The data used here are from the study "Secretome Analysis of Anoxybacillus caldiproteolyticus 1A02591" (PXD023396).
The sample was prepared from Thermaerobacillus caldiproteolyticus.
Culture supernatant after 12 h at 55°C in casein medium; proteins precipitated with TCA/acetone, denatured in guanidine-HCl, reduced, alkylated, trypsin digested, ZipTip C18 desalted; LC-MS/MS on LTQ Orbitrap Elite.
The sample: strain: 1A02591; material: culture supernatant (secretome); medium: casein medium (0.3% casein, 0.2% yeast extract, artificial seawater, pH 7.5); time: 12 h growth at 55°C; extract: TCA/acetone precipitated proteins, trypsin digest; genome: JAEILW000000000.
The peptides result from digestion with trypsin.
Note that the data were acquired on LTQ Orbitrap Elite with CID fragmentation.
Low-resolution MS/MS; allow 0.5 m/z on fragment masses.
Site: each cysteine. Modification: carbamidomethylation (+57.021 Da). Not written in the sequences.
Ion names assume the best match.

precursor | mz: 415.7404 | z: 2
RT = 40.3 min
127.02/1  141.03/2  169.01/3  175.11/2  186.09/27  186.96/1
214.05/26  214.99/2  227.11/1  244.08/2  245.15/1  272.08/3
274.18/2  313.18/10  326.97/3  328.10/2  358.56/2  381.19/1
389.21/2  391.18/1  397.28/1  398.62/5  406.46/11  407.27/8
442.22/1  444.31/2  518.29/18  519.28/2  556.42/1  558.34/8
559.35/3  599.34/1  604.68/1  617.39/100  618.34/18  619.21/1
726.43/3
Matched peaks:
175.11 y1 +R
389.21 y3 +TL
518.29 y4 +E
617.39 y5 +V
214.05 b2 +NV
313.18 b3 +V
186.09 a2
406.46 parent-H2O^2
519.28 y4 M+1
618.34 y5 M+1
First choice: NVVETLR [near certain]
Mods: none
Mass error: +0.6 ppm
Species: Thermaerobacillus caldiproteolyticus
Neutral mass: 829.466 Da